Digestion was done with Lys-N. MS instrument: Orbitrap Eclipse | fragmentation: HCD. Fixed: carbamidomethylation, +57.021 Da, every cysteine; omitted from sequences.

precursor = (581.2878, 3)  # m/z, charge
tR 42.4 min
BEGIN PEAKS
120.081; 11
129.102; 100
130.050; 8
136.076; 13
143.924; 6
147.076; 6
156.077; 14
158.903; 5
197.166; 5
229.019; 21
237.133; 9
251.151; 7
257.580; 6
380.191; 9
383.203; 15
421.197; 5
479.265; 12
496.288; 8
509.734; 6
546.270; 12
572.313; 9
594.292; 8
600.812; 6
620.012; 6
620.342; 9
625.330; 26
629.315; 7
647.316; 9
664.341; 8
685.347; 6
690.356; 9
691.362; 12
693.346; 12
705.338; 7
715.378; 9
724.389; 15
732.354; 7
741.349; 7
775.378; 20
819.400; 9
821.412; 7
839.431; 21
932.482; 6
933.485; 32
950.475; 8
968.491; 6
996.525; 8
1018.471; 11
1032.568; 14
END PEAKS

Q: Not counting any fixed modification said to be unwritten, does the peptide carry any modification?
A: Modifications to report: none.

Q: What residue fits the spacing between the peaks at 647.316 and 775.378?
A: They sit 128.062 apart, and that matches glutamine (Q) (residue mass 128.059).

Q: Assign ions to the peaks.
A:
  130.05 y1-NH3
  147.08 y1
  380.19 int ELH
  383.20 y3
  479.27 y4-NH3
  496.29 y4
  509.73 b9^2
  546.27 b5
  625.33 y5
  647.32 b6
  775.38 b7
  821.41 y7-H2O
  839.43 y7
  1018.47 b9

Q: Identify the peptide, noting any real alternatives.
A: KIGSCTQQDVELHVQ
Conf.: 0.99

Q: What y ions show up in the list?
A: y1, y3, y4, y5 and y7.